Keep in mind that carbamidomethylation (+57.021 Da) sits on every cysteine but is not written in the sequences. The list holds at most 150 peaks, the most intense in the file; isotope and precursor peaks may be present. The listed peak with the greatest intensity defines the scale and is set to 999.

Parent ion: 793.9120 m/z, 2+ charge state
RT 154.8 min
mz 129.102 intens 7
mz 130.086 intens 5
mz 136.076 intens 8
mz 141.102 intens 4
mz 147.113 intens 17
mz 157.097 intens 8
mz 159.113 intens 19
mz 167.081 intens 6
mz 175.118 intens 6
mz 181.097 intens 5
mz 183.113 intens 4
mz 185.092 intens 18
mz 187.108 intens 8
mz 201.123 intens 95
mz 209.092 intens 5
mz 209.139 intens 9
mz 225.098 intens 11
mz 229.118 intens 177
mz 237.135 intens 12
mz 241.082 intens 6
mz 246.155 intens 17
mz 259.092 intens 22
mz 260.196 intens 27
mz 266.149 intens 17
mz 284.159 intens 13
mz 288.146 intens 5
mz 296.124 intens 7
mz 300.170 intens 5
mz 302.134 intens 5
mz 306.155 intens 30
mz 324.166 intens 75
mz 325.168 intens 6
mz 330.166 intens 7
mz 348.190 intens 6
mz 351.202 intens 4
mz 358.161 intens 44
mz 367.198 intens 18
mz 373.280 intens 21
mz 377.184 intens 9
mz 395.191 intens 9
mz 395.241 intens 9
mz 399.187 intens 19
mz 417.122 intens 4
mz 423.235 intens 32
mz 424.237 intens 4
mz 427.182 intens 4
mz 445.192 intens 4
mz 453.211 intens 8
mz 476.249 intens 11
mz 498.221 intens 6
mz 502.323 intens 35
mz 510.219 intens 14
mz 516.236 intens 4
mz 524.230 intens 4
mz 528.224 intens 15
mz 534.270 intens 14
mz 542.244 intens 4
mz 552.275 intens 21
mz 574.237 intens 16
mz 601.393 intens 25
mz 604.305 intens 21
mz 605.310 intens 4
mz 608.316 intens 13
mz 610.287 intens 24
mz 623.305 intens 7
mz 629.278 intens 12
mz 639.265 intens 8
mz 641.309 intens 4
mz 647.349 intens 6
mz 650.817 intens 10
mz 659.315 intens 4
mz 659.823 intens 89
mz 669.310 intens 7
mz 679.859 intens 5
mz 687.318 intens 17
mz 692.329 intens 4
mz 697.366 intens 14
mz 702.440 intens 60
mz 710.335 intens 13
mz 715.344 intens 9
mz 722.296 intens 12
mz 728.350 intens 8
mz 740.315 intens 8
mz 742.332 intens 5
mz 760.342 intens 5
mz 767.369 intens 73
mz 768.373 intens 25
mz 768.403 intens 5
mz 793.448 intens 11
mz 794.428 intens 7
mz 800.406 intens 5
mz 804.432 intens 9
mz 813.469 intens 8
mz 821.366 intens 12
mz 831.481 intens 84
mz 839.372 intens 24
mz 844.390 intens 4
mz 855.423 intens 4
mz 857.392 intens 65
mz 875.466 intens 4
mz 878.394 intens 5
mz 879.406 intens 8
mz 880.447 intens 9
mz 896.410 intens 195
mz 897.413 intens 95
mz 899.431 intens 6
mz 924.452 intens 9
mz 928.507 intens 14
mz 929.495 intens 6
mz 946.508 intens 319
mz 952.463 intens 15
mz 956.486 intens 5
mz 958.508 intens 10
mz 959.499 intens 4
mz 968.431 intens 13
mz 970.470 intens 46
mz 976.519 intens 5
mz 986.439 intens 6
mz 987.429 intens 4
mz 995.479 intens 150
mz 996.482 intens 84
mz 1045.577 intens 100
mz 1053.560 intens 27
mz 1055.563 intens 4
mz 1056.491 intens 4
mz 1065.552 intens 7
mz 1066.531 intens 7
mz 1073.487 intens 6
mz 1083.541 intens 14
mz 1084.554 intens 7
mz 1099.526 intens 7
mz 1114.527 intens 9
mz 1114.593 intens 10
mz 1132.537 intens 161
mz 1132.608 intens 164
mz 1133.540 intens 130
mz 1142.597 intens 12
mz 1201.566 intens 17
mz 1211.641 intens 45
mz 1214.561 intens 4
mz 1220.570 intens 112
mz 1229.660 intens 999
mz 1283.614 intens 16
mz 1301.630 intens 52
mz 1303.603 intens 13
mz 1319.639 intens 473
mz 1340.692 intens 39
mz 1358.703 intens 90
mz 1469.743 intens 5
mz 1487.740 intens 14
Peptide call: VEEPSVDETVEILK (secure)
Calculated mass: 1585.8087 Da; Precursor mass error: +0.5 ppm; Backbone bonds with an ion: 13 of 13; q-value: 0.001; Precursor neutral mass: 1585.809 Da; Order not fixed by the main ion series: none
Ions assigned: 147.113 (y1+), 260.196 (y2+), 373.280 (y3+), 502.323 (y4+), 601.393 (y5+), 702.440 (y6+), 831.481 (y7+), 946.508 (y8+), 1045.577 (y9+), 1132.608 (y10+), 1229.660 (y11+), 1358.703 (y12+), 679.859 (y12++), 1487.740 (y13+), 229.118 (b2+), 358.161 (b3+), 542.244 (b5+), 641.309 (b6+), 129.102 (y1-H2O+), 130.086 (y1-NH3+), 813.469 (y7-H2O+), 1114.593 (y10-H2O+), 1211.641 (y11-H2O+), 1340.692 (y12-H2O+), 1469.743 (y13-H2O+), 524.230 (b5-H2O+), 623.305 (b6-H2O+), 201.123 (a2+), 330.166 (a3+), 157.097 (internal-PS-CO), 159.113 (internal-SV-CO), 167.081 (internal-PS-H2O), 185.092 (internal-PS), 187.108 (internal-SV), 241.082 (internal-EE-H2O), 259.092 (internal-EE), 266.149 (internal-PSV-H2O), 284.159 (internal-PSV), 302.134 (internal-SVD), 399.187 (internal-PSVD), 445.192 (internal-VDET), 629.278 (internal-PSVDET)

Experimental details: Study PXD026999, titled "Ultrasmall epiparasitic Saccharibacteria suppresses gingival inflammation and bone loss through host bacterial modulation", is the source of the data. Sample species: Schaalia odontolytica. Sample details: material: cell wall; medium: brain heart infusion (BHI) broth; time: 24 h growth; extract: mutanolysin-released cell wall proteins. Digestion protease: trypsin. The data come from Orbitrap Fusion.